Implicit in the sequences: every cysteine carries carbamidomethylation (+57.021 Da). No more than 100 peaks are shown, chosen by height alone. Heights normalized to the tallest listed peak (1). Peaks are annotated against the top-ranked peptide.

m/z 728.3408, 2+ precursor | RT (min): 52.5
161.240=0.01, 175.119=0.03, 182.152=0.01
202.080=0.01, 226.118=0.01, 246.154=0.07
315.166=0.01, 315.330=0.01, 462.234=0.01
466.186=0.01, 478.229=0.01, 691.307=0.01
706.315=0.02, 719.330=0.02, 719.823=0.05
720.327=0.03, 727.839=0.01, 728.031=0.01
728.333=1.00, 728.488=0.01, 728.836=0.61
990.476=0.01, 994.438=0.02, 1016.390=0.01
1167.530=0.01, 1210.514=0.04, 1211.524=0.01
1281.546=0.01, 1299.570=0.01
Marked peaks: [(175.119, "y1 +R"), (246.154, "y2 +A"), (462.234, "y4 +SE"), (990.476, "y9"), (202.080, "b2 +NS"), (315.166, "b3 +L"), (466.186, "b4 +E[+21.9819]"), (994.438, "b9"), (1210.514, "b11 +SE"), (1281.546, "b12 +A"), (719.330, "precursor-H2O²⁺"), (719.823, "precursor-NH3²⁺"), (728.333, "precursor²⁺"), (720.327, "precursor-NH3²⁺ iso1"), (728.836, "precursor²⁺ iso1"), (1211.524, "b11 iso1")]
Top candidate: NSLENTLAESEAR, carrying a sodium ion in place of a proton (+21.982 Da) at an undetermined site 90%
From protein: Keratin, type I cuticular Ha3-II (Krt33b, Q61897)
Position in protein: 294-306
Neutral mass: 1454.667 Da

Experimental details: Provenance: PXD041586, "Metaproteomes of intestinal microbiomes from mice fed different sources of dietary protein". Experimental condition: strain: C57BL/6J; material: feces; treatment: 20% casein protein diet. Protein digestion was performed with trypsin. Instrument: Q Exactive HF; fragmentation: HCD.